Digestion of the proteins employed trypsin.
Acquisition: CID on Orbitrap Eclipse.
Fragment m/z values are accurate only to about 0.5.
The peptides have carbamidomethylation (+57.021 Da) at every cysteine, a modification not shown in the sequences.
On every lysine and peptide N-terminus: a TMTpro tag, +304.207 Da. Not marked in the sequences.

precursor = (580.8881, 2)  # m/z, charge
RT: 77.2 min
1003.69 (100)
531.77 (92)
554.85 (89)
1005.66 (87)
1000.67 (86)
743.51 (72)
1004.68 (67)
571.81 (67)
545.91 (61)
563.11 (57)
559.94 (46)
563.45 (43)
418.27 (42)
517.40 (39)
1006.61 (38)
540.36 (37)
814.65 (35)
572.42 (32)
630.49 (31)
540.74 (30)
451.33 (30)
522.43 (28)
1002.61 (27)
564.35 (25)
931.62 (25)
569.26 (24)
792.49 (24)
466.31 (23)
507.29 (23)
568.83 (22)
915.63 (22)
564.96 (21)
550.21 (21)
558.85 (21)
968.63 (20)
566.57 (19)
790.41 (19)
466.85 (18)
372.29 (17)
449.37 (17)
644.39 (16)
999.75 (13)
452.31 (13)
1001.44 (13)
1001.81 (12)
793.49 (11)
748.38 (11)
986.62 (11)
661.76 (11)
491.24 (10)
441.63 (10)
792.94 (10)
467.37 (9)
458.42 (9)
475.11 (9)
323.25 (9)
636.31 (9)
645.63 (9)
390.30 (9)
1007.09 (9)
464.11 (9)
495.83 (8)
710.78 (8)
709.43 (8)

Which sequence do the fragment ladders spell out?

The precursor sits at m/z 580.8881 with charge 2+, so the neutral mass is 1159.762 Da.

Start at 19.018 (water plus a proton) and follow the y series from the C-terminus:
y 418.27: +399.25 = a gap, left open
y 644.39: +226.12 = possibly E + P, or L/I + L/I
y 743.51: +99.12 = V
From the last y ion up to MH+: 417.26 = L/I with the terminal +304.21

b ladder as read from the N-terminus, with a proton (1.007) as the base:
b2 517.40: +516.39 = possibly D + P, or L/I + V, after taking off the terminal +304.21
b3 630.49: +113.09 = L/I
b5 814.65: +184.16 = possibly A + L/I, or P + S
b6 915.63: +100.98 = T
b7 986.62: +70.99 = A
The last b ion falls 156.14 short of MH+ minus water, which corresponds to R

Across the two ladders, b 630.49 to the complement of y 418.27: 113.02 = L/I
Across the two ladders, b 814.65 to the complement of y 418.27: 71.14 = A

Peptide matched to the spectrum: LVIIATAR, computed mass 1159.761 Da. The ladders do not distinguish L from I.

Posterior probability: 99%
Interpreted peaks: 743.51: y7, 571.81: precursor-H2O^2, 418.27: y4, 517.40: b2, 814.65: b5, 630.49: b3, 915.63: b6, 968.63: b7-H2O, 372.29: y7^2, 644.39: y6, 986.62: b7, 390.30: a1